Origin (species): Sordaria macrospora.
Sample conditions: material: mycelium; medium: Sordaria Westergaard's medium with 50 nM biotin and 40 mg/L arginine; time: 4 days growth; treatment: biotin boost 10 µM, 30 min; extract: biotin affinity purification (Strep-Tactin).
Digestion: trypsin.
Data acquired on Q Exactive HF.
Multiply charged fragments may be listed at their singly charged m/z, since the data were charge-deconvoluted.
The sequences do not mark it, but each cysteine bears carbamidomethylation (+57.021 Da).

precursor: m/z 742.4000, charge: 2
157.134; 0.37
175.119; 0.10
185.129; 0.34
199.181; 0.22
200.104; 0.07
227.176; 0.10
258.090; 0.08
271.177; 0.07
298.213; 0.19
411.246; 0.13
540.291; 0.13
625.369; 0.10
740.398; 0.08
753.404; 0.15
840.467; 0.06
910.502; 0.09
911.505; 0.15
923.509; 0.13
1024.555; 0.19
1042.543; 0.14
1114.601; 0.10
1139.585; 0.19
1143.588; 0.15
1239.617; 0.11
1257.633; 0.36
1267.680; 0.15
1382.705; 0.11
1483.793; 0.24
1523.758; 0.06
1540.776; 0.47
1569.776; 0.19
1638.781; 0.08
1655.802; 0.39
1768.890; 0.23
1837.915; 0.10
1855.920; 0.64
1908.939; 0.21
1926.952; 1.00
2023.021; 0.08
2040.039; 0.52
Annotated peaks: nothing assigned
Call: no reliable match
Precursor neutral mass: 1482.785 Da